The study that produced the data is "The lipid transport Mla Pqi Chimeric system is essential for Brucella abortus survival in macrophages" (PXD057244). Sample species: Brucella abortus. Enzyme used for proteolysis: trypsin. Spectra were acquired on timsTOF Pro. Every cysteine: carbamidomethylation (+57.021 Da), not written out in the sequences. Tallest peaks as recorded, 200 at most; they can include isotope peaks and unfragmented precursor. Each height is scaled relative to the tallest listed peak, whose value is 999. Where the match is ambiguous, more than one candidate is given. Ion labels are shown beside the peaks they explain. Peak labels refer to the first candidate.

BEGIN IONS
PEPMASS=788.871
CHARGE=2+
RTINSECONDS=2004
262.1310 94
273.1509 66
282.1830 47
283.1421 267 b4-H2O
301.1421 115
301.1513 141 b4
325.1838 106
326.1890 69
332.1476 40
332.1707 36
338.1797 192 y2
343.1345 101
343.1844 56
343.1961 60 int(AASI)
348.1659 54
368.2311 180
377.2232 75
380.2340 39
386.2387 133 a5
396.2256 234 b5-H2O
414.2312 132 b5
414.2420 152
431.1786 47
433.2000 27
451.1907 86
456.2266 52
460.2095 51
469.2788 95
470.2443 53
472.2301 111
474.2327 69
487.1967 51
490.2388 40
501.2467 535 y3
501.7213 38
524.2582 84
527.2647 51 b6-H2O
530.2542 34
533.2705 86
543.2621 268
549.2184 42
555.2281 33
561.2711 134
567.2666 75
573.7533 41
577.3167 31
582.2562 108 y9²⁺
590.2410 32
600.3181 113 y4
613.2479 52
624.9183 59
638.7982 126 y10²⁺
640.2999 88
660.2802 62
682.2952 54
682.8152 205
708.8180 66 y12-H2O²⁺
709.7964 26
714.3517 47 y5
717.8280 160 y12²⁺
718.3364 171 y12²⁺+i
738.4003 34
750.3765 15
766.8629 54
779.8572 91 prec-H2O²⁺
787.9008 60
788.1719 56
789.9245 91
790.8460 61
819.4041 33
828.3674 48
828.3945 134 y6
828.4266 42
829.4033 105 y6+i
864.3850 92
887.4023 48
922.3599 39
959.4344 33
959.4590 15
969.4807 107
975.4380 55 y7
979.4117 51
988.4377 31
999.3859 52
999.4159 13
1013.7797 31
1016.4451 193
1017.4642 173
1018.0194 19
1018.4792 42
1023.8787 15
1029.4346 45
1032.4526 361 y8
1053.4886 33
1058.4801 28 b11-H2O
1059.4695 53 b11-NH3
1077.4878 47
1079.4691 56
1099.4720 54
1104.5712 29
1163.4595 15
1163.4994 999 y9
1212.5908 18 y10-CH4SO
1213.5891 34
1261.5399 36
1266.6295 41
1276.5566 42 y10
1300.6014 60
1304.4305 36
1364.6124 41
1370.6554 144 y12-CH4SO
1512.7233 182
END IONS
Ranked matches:
  AAASIMGM(+15.99)NNVYYR (0.90)
  AAASIM(+15.99)GMNNVYYR (0.05)
Modified residues: oxidation on M8 | Chemical formula: C67H105N19O21S2 | Protein match: Alkyl hydroperoxide reductase AhpD (ahpD, Q578J2) | Position in protein: 73-86 | Protein's organism: Brucella abortus | Measured neutral mass: 1575.727 Da | Order not shown by the fragments: A3-S4, Y13-R14